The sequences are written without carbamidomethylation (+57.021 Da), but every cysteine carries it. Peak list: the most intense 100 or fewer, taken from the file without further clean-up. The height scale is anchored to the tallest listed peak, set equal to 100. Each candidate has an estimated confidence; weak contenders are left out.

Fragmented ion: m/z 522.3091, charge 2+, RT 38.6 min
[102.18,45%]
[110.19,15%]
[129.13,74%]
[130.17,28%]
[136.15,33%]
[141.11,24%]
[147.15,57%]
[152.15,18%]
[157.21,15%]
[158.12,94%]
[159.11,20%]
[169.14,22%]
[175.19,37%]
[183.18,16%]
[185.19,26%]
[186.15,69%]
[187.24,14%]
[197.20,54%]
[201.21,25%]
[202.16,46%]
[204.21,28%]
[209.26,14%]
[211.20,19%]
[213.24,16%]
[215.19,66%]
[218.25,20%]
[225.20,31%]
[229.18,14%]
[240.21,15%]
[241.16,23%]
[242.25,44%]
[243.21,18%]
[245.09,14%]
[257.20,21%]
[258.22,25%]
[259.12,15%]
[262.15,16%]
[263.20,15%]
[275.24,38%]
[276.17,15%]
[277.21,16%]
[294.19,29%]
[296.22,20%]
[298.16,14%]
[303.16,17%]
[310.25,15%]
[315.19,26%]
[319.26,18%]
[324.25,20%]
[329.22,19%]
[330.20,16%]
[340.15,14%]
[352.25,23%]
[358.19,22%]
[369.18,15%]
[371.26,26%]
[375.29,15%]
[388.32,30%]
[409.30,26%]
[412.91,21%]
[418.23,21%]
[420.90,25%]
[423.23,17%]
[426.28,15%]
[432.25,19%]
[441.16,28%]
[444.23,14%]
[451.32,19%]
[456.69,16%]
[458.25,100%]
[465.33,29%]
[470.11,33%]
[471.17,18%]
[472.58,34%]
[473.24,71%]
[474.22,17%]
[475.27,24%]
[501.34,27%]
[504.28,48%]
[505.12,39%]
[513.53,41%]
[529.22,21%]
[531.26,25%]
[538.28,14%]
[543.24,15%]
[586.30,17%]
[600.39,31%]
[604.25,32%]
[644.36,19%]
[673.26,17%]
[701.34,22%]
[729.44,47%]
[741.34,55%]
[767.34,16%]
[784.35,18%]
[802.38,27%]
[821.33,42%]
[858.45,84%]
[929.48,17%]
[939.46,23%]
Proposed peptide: NAEEVILKK
Certainty: 99%
Alternatives: -
Modified residues: none | Formula: C46H82N12O15 | Theoretical neutral mass: 1042.6023 Da | Precursor error: +1.3 ppm | Bond coverage: 8 of 8 | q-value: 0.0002 | Organism: Salmonella phage | Observed mass: 1042.604 Da | Order not fixed by the main ion series: none
Annotated peaks:
- y1-H2O, 129.13
- y1, 147.15
- a2, 158.12
- b2-NH3, 169.14
- b2, 186.15
- y2-H2O, 257.20
- y2-NH3, 258.22
- y2, 275.24
- b3-NH3, 298.16
- b3, 315.19
- y3-NH3, 371.26
- y3, 388.32
- b4, 444.23
- y8^2+, 465.33
- y4, 501.34
- prec-H2O^2+, 513.53
- b5, 543.24
- y5, 600.39
- y6, 729.44
- y7, 858.45

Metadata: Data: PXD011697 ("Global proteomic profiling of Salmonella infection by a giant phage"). The sample was sourced from Salmonella phage SPN3US. Conditions of this sample: material: cells; medium: M9CA medium with glucose. Peptides were generated by digestion with trypsin. MS used: Orbitrap Fusion Lumos. Fragment masses are of low resolution, good to about 0.5 m/z.